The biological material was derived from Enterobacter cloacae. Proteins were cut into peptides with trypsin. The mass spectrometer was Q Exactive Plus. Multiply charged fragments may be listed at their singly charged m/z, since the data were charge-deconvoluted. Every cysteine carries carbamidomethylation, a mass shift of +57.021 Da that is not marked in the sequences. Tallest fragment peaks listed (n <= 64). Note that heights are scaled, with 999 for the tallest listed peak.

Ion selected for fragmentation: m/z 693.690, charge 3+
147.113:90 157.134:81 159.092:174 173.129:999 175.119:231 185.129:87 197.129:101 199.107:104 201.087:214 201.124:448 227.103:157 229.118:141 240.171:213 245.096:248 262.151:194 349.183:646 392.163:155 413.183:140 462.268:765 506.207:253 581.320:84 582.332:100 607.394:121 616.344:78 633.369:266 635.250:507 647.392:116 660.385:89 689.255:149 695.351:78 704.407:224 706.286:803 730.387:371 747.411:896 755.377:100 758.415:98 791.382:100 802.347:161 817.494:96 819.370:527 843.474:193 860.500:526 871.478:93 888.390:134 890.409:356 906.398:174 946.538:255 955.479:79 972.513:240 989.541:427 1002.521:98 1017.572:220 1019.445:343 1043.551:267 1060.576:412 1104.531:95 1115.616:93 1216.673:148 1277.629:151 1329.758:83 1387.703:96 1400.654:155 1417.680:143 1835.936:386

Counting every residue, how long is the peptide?
18 residues in total.

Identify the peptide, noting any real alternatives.
TVPM[Oxidation]FNEALAELNK[Carbamyl]ISSR
Confidence: 85%

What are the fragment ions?
173.129 = a2; 747.411 = y6; 706.286 = internal PM[Oxidation]FNEA; 462.268 = y4; 349.183 = y3; 860.500 = y7; 635.250 = internal PM[Oxidation]FNE; 201.124 = b2; 989.541 = y8; 1060.576 = y9; 730.387 = y6-NH3; 1043.551 = y9-NH3; 633.369 = y5; 506.207 = internal PM[Oxidation]FN; 245.096 = internal PM[Oxidation]; 972.513 = y8-NH3; 175.119 = y1; 201.087 = internal EA; 262.151 = y2; 843.474 = y7-NH3; 906.398 = b8; 392.163 = internal PM[Oxidation]F; 888.390 = b8-H2O; 197.129 = internal VP; 185.129 = internal AL; 157.134 = internal AL-CO; 616.344 = y5-NH3

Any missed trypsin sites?
No.